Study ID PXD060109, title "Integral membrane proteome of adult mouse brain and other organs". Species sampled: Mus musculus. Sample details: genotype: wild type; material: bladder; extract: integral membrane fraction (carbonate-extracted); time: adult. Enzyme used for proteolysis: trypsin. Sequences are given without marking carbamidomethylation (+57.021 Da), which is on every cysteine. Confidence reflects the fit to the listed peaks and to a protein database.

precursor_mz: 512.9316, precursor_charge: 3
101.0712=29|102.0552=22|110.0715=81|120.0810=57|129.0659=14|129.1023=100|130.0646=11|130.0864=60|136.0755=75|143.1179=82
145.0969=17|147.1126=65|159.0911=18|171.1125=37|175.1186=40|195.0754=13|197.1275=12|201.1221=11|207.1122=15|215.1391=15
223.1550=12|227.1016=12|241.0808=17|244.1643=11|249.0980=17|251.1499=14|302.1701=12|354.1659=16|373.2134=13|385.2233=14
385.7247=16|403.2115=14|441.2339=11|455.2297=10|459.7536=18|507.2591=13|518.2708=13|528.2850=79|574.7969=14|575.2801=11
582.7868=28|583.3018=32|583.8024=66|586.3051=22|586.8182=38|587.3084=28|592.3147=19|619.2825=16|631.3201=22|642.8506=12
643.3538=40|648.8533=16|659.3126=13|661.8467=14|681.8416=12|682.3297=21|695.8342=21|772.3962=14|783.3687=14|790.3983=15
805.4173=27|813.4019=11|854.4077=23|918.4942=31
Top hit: [-17.0265]-QEIQHLFREPEK
Probability: 0.99
PTMs: cyclisation to pyroglutamate on the N-terminus | Calculated mass: 1535.7732 Da | Precursor error: -0.2 ppm | Matched intensity: 55% | Protein match: Dolichyl-diphosphooligosaccharide--protein glycosyltransferase subunit 2 (Rpn2, Q9DBG6) | Measured neutral mass: 1535.773 Da | Order not shown by the fragments: Q1-E2, F7-R8
Ion assignments: y1 = 147.11 | y3 = 373.21 | y6 = 805.42 | y6 2+ = 403.21 | y7 = 918.49 | y7 2+ = 459.75 | y8 2+ = 528.29 | y9 2+ = 592.31 | y10 2+ = 648.85 | b2 = 241.08 | b3 = 354.17 | b5 = 619.28 | b8 2+ = 518.27 | b9 2+ = 582.79 | b10 2+ = 631.32 | b11 2+ = 695.83 | y1-H2O = 129.10 | y1-NH3 = 130.09 | y9-H2O 2+ = 583.30 | y9-NH3 2+ = 583.80 | precursor-NH3 3+ = 507.26 | int HL-CO = 223.16 | int EP = 227.10 | int HL = 251.15 | Q immonium = 101.07 | E immonium = 102.06 | H immonium = 110.07 | F immonium = 120.08